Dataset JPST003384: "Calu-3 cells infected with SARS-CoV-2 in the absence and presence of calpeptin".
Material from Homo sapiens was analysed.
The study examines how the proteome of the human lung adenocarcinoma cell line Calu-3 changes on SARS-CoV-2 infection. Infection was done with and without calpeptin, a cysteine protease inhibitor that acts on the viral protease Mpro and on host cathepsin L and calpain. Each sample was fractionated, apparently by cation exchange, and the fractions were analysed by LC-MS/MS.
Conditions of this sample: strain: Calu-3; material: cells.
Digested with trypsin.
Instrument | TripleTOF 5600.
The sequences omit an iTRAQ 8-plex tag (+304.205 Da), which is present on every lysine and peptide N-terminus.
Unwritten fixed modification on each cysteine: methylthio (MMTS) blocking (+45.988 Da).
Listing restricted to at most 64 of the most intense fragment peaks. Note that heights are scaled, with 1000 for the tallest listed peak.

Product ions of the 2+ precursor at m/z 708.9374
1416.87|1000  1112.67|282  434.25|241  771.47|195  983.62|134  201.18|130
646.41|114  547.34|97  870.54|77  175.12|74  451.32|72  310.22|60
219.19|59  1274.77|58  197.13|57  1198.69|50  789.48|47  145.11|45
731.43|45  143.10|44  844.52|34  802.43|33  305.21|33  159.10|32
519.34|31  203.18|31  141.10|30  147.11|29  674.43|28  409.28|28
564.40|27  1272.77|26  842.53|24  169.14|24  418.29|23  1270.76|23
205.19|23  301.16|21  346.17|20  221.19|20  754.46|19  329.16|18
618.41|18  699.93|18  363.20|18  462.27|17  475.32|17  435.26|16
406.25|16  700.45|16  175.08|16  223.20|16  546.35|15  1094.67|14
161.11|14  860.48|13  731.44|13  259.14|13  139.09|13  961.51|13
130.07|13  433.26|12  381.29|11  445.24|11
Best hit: EIVPVLVSTR, probability 0.99
Modifications: only the fixed ones
Formula: C57[13C]7H113N16[15N]O18
Precursor mass error: -3.7 ppm
Cleavages seen: 8 of 9
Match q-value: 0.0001
Taxon: Homo sapiens
Neutral mass: 1415.860 Da
Residues whose order the peaks leave open: S8-T9
Peaks accounted for: y1 at 175.12 | y2-17 at 259.14 | internal-IVP at 310.22 | y3-17 at 346.17 | y3 at 363.20 | a1 at 406.25 | internal-IVPV at 409.28 | b1 at 434.25 | y4-17 at 445.24 | y4 at 462.27 | a2 at 519.34 | b2 at 547.34 | a3 at 618.41 | b3 at 646.41 | y6 at 674.43 | parent-18^2+ at 699.93 | y7-17 at 754.46 | y7 at 771.47 | b5 at 842.53 | y8 at 870.54 | y9 at 983.62 | parent at 1416.87